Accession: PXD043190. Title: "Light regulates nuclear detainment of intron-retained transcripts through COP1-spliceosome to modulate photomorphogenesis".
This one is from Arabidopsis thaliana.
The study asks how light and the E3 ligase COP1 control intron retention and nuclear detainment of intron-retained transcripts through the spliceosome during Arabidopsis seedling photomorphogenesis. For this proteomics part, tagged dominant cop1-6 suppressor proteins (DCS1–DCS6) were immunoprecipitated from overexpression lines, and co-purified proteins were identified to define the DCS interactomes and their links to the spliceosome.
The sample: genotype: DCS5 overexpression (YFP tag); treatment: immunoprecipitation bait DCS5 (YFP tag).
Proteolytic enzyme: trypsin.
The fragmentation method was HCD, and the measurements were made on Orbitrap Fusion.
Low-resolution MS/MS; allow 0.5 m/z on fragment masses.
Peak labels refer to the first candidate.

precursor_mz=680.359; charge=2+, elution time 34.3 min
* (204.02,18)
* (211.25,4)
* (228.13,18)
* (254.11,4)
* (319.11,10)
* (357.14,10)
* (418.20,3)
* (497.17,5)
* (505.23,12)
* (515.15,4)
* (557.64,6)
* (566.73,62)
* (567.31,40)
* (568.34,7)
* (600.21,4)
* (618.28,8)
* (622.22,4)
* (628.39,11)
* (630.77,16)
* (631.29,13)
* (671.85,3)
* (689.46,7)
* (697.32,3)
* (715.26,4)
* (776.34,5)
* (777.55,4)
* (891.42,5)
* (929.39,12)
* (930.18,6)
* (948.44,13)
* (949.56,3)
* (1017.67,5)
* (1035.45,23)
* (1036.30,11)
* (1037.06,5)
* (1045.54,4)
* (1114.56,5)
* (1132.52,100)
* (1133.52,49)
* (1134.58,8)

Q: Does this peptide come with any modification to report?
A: No, nothing to report.

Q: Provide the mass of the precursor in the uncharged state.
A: Multiplying (m/z − 1.00728) by 2 gives a neutral mass of 1358.703 Da.

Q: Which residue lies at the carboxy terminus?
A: K, that is, lysine.

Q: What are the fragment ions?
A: y2 = 204.02, y3 = 319.11, y4 = 418.20, y5 = 505.23, y6 = 618.28, y7 = 689.46, y8 = 776.34, y9 = 891.42, y10 = 948.44, y11 = 1035.45, y12 = 1132.52, y12²⁺ = 566.73, y13²⁺ = 630.77, b2 = 228.13, y6-H2O = 600.21, y12-H2O = 1114.56, b2-NH3 = 211.25, y10 iso1 = 949.56, y11 iso1 = 1036.30, y12 iso1 = 1133.52

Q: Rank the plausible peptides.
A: VKPSGDSALSVDGK, probability 0.99

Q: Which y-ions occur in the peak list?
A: y2, y3, y4, y5, y6, y7, y8, y9, y10, y11, y12 and y13.

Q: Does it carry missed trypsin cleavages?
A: The peptide contains none.

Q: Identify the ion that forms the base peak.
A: It is y12 at m/z 1132.52: the last 12 residues (PSGDSALSVDGK), charge 1+.